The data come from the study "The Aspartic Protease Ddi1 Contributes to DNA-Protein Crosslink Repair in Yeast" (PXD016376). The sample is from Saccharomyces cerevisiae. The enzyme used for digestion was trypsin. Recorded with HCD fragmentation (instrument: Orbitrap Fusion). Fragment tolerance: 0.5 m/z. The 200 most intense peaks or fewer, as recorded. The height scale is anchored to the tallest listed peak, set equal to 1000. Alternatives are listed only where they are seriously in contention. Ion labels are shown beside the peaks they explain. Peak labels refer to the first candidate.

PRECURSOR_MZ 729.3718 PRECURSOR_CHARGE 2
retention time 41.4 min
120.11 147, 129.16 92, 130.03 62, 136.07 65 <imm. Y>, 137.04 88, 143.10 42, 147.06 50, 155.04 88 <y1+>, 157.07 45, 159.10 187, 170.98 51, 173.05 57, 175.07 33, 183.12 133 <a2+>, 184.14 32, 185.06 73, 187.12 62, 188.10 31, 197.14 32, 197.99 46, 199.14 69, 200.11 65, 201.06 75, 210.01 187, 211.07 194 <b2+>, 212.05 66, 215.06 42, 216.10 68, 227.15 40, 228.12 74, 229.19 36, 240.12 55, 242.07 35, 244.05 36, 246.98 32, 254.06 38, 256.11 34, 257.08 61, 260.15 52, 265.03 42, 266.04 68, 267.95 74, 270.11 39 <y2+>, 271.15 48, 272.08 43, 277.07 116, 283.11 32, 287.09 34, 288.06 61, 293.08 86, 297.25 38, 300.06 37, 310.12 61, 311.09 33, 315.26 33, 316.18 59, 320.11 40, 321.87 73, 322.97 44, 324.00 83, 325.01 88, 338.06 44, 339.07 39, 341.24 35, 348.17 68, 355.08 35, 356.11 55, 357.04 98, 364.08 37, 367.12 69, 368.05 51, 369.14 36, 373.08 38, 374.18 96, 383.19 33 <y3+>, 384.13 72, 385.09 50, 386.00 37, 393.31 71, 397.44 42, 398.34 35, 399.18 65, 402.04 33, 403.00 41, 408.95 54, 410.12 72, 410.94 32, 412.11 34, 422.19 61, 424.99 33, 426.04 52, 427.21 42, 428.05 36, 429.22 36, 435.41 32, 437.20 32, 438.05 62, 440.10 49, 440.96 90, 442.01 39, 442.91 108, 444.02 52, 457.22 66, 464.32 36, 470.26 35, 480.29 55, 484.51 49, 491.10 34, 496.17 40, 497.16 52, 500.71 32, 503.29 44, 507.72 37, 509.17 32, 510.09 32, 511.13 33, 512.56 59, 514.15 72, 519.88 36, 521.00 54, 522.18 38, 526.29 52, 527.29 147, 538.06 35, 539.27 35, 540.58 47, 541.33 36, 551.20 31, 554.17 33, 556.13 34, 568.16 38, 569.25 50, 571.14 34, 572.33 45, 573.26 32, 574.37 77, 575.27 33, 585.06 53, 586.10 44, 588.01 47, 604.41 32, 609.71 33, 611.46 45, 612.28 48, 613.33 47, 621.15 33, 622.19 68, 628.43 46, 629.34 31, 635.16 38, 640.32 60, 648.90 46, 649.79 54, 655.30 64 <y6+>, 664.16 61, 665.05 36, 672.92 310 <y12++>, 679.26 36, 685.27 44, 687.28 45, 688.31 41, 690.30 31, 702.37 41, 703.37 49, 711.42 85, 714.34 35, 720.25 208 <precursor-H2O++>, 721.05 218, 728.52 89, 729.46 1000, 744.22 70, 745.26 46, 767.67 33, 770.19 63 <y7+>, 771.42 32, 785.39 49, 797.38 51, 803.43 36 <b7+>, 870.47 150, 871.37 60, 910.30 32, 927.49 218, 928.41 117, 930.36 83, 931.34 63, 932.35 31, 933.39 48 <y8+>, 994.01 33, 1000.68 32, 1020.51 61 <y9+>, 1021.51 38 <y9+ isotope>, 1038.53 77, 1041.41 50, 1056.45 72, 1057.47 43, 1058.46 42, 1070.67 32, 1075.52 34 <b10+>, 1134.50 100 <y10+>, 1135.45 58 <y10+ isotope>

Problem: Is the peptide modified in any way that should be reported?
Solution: Yes, a heavy SILAC label on K13.

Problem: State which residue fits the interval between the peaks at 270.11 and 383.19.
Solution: The spacing of 113.08 matches leucine or isoleucine (L/I), whose residue mass is 113.08.

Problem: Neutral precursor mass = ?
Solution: Computed: 1456.729 Da. Method: (m/z − 1.00728) × 2.

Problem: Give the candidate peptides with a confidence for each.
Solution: LPLNSYDSANLDK[+8.0142]
Estimated probability: 98%

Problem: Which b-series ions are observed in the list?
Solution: b2, b7 and b10.

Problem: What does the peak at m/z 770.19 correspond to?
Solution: m/z 770.19: y7+, the last 7 residues (DSANLDK), charge 1+.